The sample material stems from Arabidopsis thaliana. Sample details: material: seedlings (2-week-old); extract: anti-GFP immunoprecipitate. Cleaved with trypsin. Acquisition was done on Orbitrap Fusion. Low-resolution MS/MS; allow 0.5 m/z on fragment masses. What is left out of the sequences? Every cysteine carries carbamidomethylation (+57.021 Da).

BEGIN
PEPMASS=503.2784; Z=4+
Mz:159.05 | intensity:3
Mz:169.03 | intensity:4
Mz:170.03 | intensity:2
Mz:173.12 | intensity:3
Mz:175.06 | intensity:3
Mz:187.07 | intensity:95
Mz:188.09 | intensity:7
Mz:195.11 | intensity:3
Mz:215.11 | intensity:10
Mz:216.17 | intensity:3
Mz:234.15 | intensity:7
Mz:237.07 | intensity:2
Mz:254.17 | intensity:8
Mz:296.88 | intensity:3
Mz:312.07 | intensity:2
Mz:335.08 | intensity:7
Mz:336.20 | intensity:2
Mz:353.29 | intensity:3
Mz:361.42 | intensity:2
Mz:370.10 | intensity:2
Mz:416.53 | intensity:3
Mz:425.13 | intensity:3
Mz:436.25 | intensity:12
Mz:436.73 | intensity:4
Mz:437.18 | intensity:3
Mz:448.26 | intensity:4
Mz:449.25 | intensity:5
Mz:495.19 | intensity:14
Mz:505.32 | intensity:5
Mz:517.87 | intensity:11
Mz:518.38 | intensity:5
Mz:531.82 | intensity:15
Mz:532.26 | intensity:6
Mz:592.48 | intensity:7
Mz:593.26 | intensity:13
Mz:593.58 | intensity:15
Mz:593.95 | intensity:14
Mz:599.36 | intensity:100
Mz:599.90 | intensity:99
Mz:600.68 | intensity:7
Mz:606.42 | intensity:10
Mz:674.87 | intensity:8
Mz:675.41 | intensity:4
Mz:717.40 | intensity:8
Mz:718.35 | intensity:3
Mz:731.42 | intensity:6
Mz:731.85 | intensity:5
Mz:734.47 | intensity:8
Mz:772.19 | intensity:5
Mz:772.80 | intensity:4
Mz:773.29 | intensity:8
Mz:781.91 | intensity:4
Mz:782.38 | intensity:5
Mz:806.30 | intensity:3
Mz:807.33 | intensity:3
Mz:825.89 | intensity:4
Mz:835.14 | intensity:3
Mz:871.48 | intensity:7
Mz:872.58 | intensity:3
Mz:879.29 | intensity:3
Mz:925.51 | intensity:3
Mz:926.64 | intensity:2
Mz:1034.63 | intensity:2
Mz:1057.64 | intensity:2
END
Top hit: DVPRPIKFWHQTGLTSK, high, 99%
Molecular formula: C93H144N26O24 | Theoretical neutral mass: 2009.0847 Da | Precursor error: -0.1 ppm | Matched intensity: 47% | Bonds covered: 9 of 16 | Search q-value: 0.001 | Residues the ladder does not order: D1-V2, R4-F8, L14-T15, S16-K17
Fragment matches: 159.05 imm. W | 187.07 a2 | 215.11 b2 | 234.15 y2 | 312.07 b3 | 436.25 y8^2+ | 448.26 y4 | 505.32 y5 | 593.26 b15^3+ | 599.36 y15^3+ | 606.42 y6 | 717.40 y7-17 | 718.35 y7-17 isotope | 734.47 y7 | 781.91 b13^2+ | 871.48 y8 | 872.58 y8 isotope | 1057.64 y9